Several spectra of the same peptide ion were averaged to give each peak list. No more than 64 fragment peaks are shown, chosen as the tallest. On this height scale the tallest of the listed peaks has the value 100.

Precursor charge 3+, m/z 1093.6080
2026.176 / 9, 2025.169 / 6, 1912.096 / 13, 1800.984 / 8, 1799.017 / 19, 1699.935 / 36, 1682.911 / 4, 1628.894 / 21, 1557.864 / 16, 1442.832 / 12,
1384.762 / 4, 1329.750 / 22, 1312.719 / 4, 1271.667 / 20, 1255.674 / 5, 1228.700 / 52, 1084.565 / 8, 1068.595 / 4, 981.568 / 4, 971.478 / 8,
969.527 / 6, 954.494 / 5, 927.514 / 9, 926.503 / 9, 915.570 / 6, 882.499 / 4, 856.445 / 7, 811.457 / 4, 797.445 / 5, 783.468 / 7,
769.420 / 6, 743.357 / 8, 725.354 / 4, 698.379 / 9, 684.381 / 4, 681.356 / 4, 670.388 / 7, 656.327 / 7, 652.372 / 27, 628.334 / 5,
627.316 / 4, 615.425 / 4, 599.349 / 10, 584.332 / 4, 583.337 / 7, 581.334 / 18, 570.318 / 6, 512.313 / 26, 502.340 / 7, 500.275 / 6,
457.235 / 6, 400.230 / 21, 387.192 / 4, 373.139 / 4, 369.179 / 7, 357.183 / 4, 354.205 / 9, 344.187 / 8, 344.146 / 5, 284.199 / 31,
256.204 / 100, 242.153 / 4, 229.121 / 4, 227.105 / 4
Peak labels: y(4) 502.340, y(5) 615.425, y(8) 915.570, y(11) 1228.700, y(12) 1329.750, y(13) 1442.832, y(14) 1557.864, y(15) 1628.894, y(16) 1699.935, y(17) 1799.017, y(18) 1912.096, y(19) 2025.169, b(2) 284.199, b(4) 512.313, b(5) 599.349, b(6) 670.388, b(7) 783.468, y(12)-NH3 1312.719, y(16)-NH3 1682.911, b(5)-H2O 581.334, b(6)-H2O 652.372, a(2) 256.204, int ID 229.121, int IQ 242.153, int DEV 344.146, int IQD 357.183, int QDE 373.139, int DLSA 387.192, int DEVI 457.235, y(19) iso1 2026.176
Likeliest peptide: [Carbamidomethyl]-IIDLSAIQDEVILVAADLTPSETAQLNLKK
Est. probability: 99%
PTMs: carbamidomethylation on the N-terminus
Molecular formula: C145H248N36O49
Theoretical neutral mass: 3277.8021 Da
Cleavages seen: 17 of 29
Protein: Phosphoenolpyruvate-protein phosphotransferase (ptsI, P08839)
Residues: 146-175
Order taken from the database: I1-I2, D3-L4, Q8-V11, P20-E22, T23-Q25, N27-K30

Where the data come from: Source species: Escherichia coli. The technique used to fragment the peptides was HCD.